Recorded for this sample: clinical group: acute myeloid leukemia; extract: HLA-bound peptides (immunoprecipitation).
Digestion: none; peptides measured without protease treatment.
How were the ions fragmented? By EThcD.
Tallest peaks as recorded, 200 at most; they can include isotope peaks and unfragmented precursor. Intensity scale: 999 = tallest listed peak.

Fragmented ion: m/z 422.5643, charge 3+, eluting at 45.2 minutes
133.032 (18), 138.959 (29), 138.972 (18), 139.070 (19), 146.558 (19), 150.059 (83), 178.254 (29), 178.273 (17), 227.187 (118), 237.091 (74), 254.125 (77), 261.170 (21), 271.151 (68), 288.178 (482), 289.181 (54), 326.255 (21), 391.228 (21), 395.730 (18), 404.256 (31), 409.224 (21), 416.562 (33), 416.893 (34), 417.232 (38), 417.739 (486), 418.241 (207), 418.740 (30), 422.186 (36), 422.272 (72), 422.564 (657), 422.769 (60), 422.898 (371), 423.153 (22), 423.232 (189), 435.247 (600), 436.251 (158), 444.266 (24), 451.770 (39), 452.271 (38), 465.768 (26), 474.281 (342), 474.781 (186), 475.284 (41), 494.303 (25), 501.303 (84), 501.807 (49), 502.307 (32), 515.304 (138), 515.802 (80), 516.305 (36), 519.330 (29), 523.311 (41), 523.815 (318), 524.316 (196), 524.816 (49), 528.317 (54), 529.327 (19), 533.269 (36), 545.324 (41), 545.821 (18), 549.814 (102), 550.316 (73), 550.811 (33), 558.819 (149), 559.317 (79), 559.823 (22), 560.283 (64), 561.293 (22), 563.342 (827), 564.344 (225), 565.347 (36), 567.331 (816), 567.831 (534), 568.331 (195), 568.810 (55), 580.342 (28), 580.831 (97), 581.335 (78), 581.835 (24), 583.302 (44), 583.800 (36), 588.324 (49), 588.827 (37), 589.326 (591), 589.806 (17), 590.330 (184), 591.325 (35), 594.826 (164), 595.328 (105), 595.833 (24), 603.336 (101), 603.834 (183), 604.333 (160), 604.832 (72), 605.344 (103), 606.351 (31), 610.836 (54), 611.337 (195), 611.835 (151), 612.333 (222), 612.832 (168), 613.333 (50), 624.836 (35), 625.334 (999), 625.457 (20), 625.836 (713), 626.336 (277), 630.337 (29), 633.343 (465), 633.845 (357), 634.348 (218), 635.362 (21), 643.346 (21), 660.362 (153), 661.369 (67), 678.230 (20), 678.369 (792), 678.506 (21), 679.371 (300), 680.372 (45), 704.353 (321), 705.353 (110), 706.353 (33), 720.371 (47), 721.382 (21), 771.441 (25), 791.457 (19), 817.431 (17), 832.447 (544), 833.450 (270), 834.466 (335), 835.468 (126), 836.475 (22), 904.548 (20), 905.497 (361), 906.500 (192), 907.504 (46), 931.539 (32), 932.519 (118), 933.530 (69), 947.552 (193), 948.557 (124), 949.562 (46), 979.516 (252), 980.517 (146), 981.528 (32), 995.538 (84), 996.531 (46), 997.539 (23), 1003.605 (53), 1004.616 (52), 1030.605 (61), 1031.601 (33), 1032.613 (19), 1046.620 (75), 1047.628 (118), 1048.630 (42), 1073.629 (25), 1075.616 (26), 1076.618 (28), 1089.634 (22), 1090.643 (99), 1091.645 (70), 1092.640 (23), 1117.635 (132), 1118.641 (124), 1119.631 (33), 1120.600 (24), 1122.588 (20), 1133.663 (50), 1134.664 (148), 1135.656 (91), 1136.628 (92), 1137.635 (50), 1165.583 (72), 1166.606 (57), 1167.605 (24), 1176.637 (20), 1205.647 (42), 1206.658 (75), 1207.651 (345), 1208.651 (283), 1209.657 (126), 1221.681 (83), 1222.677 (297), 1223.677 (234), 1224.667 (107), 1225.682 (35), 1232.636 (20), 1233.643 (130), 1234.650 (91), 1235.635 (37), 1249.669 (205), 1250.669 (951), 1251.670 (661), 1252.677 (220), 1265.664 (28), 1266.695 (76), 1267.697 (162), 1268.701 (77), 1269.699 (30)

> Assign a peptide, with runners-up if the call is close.
NRFKDRIVSM
Posterior probability: 99%

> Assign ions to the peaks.
150.059 is y1 | 237.091 is y2 | 254.125 is b2-17 | 271.151 is b2 | 288.178 is c2 | 289.181 is c2 13C | 409.224 is b6^2+ | 416.562 is precursor-18^3+ | 416.893 is precursor-17^3+ | 417.739 is c6^2+ | 418.241 is c6^2+ 13C | 418.740 is c6^2+ 13C2 | 422.564 is precursor^3+ | 422.898 is precursor^3+ 13C | 423.232 is precursor^3+ 13C2 | 435.247 is c3 | 436.251 is c3 13C | 465.768 is b7^2+ | 474.281 is c7^2+ | 474.781 is c7^2+ 13C | 475.284 is c7^2+ 13C2 | 515.304 is b8^2+ | 515.802 is b8^2+ 13C | 516.305 is b8^2+ 13C2 | 523.815 is c8^2+ | 524.316 is c8^2+ 13C | 524.816 is c8^2+ 13C2 | 549.814 is b9-18^2+ | 550.316 is b9-18^2+ 13C | 558.819 is b9^2+ | 559.317 is b9^2+ 13C | 559.823 is b9^2+ 13C2 | 563.342 is c4 | 564.344 is c4 13C | 565.347 is c4 13C2 | 567.331 is c9^2+ | 567.831 is c9^2+ 13C | 568.331 is c9^2+ 13C2 | 589.326 is z5 | 590.330 is z5+1 | 605.344 is y5 | 606.351 is y5 13C | 633.343 is precursor^2+ | 633.845 is precursor^2+ 13C | 634.348 is precursor^2+ 13C2 | 678.369 is c5 | 679.371 is c5 13C | 680.372 is c5 13C2 | 704.353 is z6 | 705.353 is z6 13C | 706.353 is z6 13C2 | 720.371 is y6 | 832.447 is z7 | 833.450 is z7+1 | 834.466 is c6 | 835.468 is c6 13C | 836.475 is c6 13C2 | 947.552 is c7 | 948.557 is c7 13C | 949.562 is c7 13C2 | 979.516 is z8 | 980.517 is z8 13C | 981.528 is z8 13C2 | 995.538 is y8 | 1046.620 is c8 | 1133.663 is c9 | 1136.628 is z9+1 | 1137.635 is z9+1 13C